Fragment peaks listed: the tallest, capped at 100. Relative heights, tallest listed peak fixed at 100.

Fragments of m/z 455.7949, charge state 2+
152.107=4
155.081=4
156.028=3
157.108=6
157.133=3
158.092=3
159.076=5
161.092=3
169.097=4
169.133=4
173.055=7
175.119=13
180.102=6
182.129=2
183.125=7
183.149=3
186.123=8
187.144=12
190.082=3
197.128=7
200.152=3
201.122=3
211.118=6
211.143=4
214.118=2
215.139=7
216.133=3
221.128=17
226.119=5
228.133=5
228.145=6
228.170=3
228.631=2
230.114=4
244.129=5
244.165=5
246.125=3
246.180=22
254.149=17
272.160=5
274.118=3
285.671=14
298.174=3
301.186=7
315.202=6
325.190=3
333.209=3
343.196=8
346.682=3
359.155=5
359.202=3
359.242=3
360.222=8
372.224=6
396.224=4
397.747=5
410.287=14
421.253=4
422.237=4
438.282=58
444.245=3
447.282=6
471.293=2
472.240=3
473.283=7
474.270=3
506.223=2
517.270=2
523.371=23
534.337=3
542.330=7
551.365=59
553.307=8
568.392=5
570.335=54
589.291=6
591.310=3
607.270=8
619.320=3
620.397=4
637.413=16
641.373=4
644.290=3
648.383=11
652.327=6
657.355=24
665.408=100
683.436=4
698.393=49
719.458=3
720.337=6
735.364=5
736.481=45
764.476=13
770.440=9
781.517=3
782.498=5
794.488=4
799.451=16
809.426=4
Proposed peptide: RAPLLNVK
Posterior probability: 99%
Mods: none
Chemical formula: C41H75N13O10
Calculated monoisotopic mass: 909.5760 Da
Error: -0.8 ppm
Bond coverage: 5 of 7
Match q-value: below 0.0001
Protein's organism: Ruegeria pomeroyi
Fragment ions: 200.152 (a2), 211.118 (b2-NH3), 228.145 (b2), 228.170 (y2-H2O), 246.180 (y2), 333.209 (b6²⁺), 343.196 (y3-NH3), 360.222 (y3), 410.287 (a4), 421.253 (b4-NH3), 438.282 (b4), 447.282 (prec-NH3²⁺), 523.371 (a5), 534.337 (b5-NH3), 551.365 (b5), 637.413 (a6), 648.383 (b6-NH3), 665.408 (b6), 736.481 (a7), 764.476 (b7)

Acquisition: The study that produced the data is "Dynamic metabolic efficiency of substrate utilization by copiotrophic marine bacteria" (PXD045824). The study covers Alteromonas macleodii and Ruegeria pomeroyi DSS-3. Conditions of this sample: strain: DSS-3; material: cells; medium: acetate. Proteins were digested with trypsin. Instrument = Orbitrap Fusion.